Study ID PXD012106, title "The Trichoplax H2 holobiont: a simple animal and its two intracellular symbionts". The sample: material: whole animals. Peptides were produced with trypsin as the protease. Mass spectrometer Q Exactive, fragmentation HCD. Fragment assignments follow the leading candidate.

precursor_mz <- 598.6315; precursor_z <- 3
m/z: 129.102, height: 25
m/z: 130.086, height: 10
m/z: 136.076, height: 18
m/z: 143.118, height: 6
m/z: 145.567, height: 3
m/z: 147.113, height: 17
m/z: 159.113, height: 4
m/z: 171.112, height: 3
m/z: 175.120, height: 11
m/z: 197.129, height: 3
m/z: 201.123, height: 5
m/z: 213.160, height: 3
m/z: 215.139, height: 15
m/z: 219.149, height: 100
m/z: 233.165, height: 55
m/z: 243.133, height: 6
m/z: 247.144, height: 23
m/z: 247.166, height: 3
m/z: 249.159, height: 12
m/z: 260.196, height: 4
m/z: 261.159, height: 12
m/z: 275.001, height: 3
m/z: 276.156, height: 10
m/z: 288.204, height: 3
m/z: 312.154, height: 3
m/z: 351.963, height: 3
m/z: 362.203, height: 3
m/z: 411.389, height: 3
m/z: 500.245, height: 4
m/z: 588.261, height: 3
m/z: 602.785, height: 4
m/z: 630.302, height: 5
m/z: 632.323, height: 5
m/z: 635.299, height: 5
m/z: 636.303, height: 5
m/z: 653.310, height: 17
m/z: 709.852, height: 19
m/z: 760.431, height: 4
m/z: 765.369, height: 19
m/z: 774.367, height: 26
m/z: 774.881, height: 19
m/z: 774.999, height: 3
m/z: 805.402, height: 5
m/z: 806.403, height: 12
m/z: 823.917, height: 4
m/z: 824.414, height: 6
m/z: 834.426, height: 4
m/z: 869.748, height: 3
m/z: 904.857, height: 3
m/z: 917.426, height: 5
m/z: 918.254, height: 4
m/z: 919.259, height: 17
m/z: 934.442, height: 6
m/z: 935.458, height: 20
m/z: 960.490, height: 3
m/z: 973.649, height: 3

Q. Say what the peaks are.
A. 147.113 = y1, 276.156 = y2, 632.323 = y5, 760.431 = y6, 960.490 = y8, 602.785 = y10++, 653.310 = y11++, 709.852 = y12++, 774.367 = y13++, 823.917 = y14++, 247.144 = b2, 129.102 = y1-H2O, 130.086 = y1-NH3, 765.369 = y13-H2O++, 219.149 = a2, 197.129 = internal-LT-H2O, 215.139 = internal-LT, 243.133 = internal-EL, 824.414 = y14++ isotope

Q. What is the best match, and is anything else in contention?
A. FVELTDEEAKEVQEK
Match confidence: very high, 99%

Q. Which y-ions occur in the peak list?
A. y1, y2, y5, y6, y8, y10, y11, y12, y13 and y14.

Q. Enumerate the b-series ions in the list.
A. b2.